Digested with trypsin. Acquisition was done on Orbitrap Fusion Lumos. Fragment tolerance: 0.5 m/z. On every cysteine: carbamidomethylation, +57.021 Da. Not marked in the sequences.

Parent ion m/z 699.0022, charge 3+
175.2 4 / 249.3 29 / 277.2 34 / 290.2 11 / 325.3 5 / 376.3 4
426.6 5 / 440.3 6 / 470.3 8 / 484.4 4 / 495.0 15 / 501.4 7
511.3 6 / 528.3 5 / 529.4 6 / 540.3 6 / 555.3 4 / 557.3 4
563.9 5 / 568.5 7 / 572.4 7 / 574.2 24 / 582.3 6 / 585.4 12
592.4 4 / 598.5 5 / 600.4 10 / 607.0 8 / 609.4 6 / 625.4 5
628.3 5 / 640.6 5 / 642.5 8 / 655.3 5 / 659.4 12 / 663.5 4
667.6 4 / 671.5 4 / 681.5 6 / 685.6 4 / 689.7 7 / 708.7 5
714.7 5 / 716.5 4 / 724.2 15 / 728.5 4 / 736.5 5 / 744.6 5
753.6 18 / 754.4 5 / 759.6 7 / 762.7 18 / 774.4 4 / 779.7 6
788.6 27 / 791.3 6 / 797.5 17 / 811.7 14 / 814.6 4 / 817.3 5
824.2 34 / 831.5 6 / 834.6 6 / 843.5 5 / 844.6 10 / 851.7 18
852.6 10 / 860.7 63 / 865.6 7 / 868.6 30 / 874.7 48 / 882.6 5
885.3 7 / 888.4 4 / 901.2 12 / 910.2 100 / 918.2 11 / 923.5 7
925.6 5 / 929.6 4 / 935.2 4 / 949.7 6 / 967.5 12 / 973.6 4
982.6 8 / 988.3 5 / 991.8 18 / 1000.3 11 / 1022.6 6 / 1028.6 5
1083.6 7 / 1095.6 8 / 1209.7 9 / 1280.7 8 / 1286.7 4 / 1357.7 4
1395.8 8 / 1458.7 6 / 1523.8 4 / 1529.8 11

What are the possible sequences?
1. LYATAEETLDGAVREADDR (prob. 99%)

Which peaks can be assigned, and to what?
y1 at 175.2, y2 at 290.2, y7 at 860.7, y9(2+) at 495.0, y12(2+) at 659.4, y13(2+) at 724.2, y14(2+) at 788.6, y15(2+) at 824.2, y16(2+) at 874.7, y17(2+) at 910.2, y17(3+) at 607.0, y18(2+) at 991.8, b2 at 277.2, y7-NH3 at 843.5, y17-H2O(2+) at 901.2, a2 at 249.3, b11-H2O(2+) or b11-NH3(2+) at 574.2

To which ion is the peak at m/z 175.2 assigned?
The peak at m/z 175.2 is the ion y1, which here means the last residue (R), charge 1+.

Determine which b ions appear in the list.
b2.

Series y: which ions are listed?
y1, y2, y7, y9, y12, y13, y14, y15, y16, y17 and y18.